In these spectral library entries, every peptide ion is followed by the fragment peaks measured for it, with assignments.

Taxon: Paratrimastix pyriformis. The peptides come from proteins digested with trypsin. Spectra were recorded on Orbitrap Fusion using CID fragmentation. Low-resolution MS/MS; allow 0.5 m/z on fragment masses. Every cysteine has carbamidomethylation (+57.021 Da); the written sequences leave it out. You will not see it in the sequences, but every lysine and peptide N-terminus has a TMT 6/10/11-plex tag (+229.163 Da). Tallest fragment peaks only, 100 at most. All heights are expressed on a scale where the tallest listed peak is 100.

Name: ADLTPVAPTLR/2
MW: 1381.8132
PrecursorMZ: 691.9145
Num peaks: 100
230.24 19
273.27 7 a1
301.32 14 b1
344.30 6
376.26 28
377.29 9
413.92 4
416.19 100 b2
417.06 6 b2 isotope
430.23 9
431.41 4
449.29 4
469.25 15 y4-NH3
486.33 16 y4
491.37 4
497.64 4
501.18 7
504.70 4
529.28 34 b3
530.11 4 b3 isotope
540.23 6
557.38 10 y5
558.33 6
582.25 4
586.36 13
590.26 5
602.34 5 a4
611.25 4
612.24 8
625.66 4
628.19 4
630.34 59 b4
631.57 6
635.44 7
638.29 7
639.55 5
644.69 4
652.80 4
655.02 4
656.44 6 y6
659.41 5
660.72 12
661.63 5
665.18 4
669.89 71
670.84 8
671.56 4
673.56 7
674.43 4
676.08 6
679.91 4
680.59 6
682.88 46 precursor-H2O^2+
683.85 5
684.60 6
700.15 7
701.29 4
736.55 4 y7-NH3
744.99 4
753.46 75 y7
754.41 4 y7 isotope
755.34 4
756.86 6
798.96 5
810.45 8
821.16 4
824.06 10
825.22 4
825.90 4
826.61 25 b6
854.73 37 y8
869.68 6
885.31 6
886.09 5
892.38 5
897.56 64 b7
910.21 4
921.23 10
923.54 7
935.17 4
953.40 5
967.63 100 y9
969.42 4
977.63 6
1006.57 12
1007.54 30
1013.23 3
1077.78 9 b9-H2O
1082.70 29 y10
1095.66 5 b9
1153.82 17
1164.81 4
1190.74 4 b10-H2O
1207.76 4
1208.83 11 b10
1224.92 32
1225.82 31
1226.87 5
1227.74 17
1228.78 26
Confidence: 0.99

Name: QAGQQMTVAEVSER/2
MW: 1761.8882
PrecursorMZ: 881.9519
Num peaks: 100
330.37 10 a1
356.20 3
358.32 31 b1
359.13 3 b1 isotope
371.75 2
373.11 2
374.26 6 y3-NH3
391.27 5 y3
401.31 4 a2
429.32 17 b2
430.57 2
437.33 2
455.29 3
473.29 4 y4-NH3
478.73 12
486.26 7 b3
487.88 2
490.28 29 y4
503.20 3
528.47 9
537.44 3
564.05 2
572.85 3
586.38 4 a4
601.41 2 y5-H2O
614.35 21 b4
619.35 9 y5
631.35 3
673.28 2
690.37 26 y6
714.51 4 a5
742.35 24 b5
743.48 3 b5 isotope
789.34 10 y7
790.19 2 y7 isotope
800.45 3
804.94 2
829.52 3
845.51 4 a6
848.69 2
849.87 6
850.81 3
851.52 2
855.50 2 b6-H2O
859.94 20
861.07 5
863.81 5
864.57 7
873.31 100 precursor-H2O^2+
874.87 2
890.33 12 y8
891.01 2
930.67 2
956.58 10 b7-H2O
974.67 18 b7
1021.63 16 y9
1045.61 4 a8
1055.78 12 b8-H2O
1056.79 2
1073.63 23 b8
1074.53 3 b8 isotope
1127.48 2
1131.57 2 y10-H2O
1132.44 3
1133.28 2
1144.75 16 b9
1145.39 4
1149.68 19 y10
1150.65 4 y10 isotope
1256.81 4 b10-NH3
1260.72 4 y11-NH3
1273.86 42 b10
1274.64 3
1277.76 8 y11
1317.64 2
1334.79 46 y12
1335.67 6 y12 isotope
1372.92 22 b11
1387.83 3 y13-H2O
1388.76 3
1405.90 65 y13
1406.94 5 y13 isotope
1408.34 2
1441.89 2 b12-H2O
1459.84 6 b12
1515.95 2
1517.01 4
1533.89 10
1570.89 7 b13-H2O
1571.83 2
1588.88 19 b13
1589.62 5
1590.84 3
1605.03 8
1605.97 10
1606.92 20
1607.93 32
1608.88 14
1609.60 3
1610.56 3
Confidence: 0.99

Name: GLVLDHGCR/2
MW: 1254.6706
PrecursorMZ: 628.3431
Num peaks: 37
230.33 2
287.35 2
372.32 2 a2
392.28 1 y3
400.38 4 b2
433.01 1
461.30 1
471.44 1 a3
499.45 6 b3
512.33 2 y4-NH3
527.46 2
529.29 93 y4
530.42 4 y4 isotope
541.23 2
549.77 2
573.88 3
582.81 2
589.41 2
596.23 1
598.35 6
606.87 4
610.84 2
612.38 4 b4
619.48 21 precursor-H2O^2+
644.26 1
726.38 1
727.52 100 b5
757.35 3 y6
856.54 3 y7
864.64 2 b6
1026.51 2
1081.64 1 b8
1097.66 1
1098.69 2
1099.64 2
1100.63 8
1101.77 3
Confidence: 0.99